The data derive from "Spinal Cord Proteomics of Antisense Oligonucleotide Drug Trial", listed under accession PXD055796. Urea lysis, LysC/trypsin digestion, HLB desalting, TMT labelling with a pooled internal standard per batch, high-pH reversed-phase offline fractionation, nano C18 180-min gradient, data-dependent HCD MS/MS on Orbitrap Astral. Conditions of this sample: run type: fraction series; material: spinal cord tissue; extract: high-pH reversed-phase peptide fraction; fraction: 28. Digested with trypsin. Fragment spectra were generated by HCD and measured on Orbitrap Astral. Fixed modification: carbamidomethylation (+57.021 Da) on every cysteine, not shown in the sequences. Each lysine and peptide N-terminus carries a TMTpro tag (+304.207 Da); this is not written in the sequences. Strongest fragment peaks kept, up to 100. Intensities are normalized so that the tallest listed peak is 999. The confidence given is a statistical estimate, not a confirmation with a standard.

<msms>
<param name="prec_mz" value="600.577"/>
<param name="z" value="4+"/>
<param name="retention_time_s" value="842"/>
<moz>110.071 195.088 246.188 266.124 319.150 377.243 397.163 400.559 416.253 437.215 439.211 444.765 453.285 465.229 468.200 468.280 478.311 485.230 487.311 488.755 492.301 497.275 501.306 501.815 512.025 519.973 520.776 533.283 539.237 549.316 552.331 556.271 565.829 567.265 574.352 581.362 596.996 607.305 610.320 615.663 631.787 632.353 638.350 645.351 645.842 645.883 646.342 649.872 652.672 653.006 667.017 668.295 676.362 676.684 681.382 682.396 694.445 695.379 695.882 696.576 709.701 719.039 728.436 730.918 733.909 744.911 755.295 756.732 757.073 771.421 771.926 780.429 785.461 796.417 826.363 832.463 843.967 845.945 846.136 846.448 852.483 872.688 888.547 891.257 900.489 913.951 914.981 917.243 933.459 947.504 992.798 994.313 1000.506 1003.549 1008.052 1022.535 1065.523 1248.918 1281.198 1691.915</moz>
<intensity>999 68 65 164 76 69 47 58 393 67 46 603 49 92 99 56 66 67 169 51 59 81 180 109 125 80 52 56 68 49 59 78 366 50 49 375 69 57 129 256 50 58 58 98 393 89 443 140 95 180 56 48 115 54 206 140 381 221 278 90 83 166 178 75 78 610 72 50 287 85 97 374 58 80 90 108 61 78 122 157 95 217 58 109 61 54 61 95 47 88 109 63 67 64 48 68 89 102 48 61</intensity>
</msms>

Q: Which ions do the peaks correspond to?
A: 468.280 (b1 +Y), 581.362 (b2 +L), 694.445 (b3 +L), 416.253 (b4 2+ +H), 444.765 (b5 2+ +G), 501.306 (b6 2+ +L), 565.829 (b7 2+ +E), 645.842 (b8 2+ +C), 695.379 (b9 2+ +V), 744.911 (b10 2+ +V), 780.429 (b11 2+ +A), 845.945 (b12 2+ +M), 652.672 (b14 3+ +HQ), 676.362 (b15 3+ +A), 719.039 (b16 3+ +Q), 756.732 (b17 3+ +L), 492.301 (b6-H2O 2+), 771.421 (b11-H2O 2+), 195.088 (internal HG), 266.124 (internal HQ), 397.163 (internal MHQ), 437.215 (internal HGLE), 439.211 (internal VAMH), 468.200 (internal AMHQ), 110.071 (imm H), 646.342 (b8 2+ isotope), 653.006 (b14 3+ isotope), 695.882 (b9 2+ isotope), 771.926 (b11-H2O 2+ isotope), 846.448 (b12 2+ isotope)

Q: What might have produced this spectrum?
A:
#1 YLLHGLECVVAMHQAQLI, 99%

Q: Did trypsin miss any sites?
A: None.